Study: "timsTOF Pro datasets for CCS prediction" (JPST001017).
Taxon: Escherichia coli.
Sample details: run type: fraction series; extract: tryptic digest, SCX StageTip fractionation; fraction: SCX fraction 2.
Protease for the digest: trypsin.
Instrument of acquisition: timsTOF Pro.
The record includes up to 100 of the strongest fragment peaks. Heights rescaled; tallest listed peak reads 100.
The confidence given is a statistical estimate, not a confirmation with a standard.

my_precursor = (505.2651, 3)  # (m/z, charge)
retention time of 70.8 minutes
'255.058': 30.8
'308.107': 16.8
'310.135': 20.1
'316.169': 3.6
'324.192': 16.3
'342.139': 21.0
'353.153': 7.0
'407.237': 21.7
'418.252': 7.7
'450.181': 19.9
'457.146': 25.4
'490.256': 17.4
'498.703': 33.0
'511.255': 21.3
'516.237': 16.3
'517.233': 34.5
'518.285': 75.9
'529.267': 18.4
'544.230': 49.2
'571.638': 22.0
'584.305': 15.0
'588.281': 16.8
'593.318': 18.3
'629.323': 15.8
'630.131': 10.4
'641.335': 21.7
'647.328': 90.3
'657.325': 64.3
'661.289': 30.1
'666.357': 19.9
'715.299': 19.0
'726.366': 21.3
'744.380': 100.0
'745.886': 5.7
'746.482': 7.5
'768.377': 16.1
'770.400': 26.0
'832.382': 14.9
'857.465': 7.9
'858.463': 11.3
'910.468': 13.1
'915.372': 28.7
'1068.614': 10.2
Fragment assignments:
* 518.285 = y4
* 647.328 = y5 +E
* 744.380 = y6 +P
* 857.465 = y7 +I
* 308.107 = b2 +FC(+57.02)
* 544.230 = b4 +VH
* 657.325 = b5 +L
* 770.400 = b6 +I
* 629.323 = y5-18
* 726.366 = y6-18
* 516.237 = a4
Putative peptide: FC(+57.02)VHLIPETLER
Est. probability: 0.99
Mods: carbamidomethylation on C2; Chemical formula: C68H108N18O19S; Cleavages seen: 6 of 11; Protein: Riboflavin synthase (ribC, P0AFU8); Residues: 157-168; Precursor neutral mass: 1512.773 Da; Residues the ladder does not order: F1-C2, V3-H4, T9-R12